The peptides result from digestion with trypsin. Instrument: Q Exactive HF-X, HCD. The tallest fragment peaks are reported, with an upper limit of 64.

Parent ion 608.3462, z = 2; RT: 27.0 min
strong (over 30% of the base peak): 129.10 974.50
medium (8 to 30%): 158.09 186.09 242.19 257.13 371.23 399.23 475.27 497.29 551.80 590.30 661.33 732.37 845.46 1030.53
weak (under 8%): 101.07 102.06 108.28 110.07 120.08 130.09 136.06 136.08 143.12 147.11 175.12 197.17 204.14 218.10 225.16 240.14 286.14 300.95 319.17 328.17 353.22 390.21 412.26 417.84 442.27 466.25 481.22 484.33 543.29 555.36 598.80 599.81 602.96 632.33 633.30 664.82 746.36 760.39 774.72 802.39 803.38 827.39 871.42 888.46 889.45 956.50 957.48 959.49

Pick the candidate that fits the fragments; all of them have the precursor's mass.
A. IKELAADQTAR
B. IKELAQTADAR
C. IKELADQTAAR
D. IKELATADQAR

Option A: IKELAADQTAR.

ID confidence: near certain, 99%
Peak identities:
Q immonium	101.07
E immonium	102.06
y1-NH3	158.09
y1	175.12
b2-NH3	225.16
b2	242.19
b3-H2O	353.22
b3	371.23
internal KELA	442.27
y4	475.27
y10-NH3(2+)	543.29
y10(2+)	551.80
b5	555.36
y5	590.30
y6	661.33
y7	732.37
y8	845.46
y9-NH3	957.48
y9	974.50